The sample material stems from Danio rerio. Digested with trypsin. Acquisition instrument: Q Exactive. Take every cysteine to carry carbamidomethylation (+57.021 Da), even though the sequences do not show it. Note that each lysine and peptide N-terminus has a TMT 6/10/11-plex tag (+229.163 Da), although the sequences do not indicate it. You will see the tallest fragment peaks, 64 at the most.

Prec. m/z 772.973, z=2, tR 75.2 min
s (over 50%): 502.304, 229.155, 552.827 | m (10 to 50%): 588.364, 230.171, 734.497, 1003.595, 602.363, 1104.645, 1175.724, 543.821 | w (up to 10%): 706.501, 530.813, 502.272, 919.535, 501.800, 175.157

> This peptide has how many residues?
It contains 10 residues.

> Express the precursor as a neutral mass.
Applying (m/z − 1.00728) × 2 yields 1543.931 Da.

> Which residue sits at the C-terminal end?
Leucine or isoleucine (L/I).

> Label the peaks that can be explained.
229.155  y2 +PL
734.497  b2 +FK
1003.595  b5 +PGD
502.304  b5^2+
1104.645  b6 +T
552.827  b6^2+
602.363  b7^2+ +V
543.821  b6-H2O^2+
706.501  a2
230.171  cleaved tag

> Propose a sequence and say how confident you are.
FKPGDTVIPL, firm, 99%

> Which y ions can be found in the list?
y2.